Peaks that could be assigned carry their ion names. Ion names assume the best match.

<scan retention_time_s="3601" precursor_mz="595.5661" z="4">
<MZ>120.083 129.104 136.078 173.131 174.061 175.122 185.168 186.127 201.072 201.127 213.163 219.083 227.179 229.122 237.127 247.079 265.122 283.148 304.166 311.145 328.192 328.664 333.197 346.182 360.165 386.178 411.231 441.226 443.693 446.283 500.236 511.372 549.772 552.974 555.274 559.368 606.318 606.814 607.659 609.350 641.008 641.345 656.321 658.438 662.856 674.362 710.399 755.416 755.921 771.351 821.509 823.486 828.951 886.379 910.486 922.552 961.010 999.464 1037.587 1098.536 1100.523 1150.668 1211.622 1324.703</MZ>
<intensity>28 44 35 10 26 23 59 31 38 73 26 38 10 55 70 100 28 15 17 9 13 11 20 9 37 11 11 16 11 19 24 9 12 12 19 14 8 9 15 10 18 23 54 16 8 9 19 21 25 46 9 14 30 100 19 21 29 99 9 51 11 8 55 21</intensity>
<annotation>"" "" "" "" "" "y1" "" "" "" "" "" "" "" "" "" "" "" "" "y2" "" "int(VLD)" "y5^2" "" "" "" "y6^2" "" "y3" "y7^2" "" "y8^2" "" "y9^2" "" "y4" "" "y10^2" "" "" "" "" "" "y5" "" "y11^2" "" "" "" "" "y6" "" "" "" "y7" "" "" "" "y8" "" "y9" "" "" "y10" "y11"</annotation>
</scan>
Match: (ac)-C(cam)RRRDIRILVLDDTNHER
Confidence in the match: 90%
Error: +0.1 ppm; Matched intensity: 34%; Bond coverage: 11 of 17; Protein: 2',3'-cyclic-nucleotide 3'-phosphodiesterase (CNP, P09543); Position in protein: 111-128

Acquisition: Sample source (organism): Homo sapiens. Method used for fragmentation: HCD.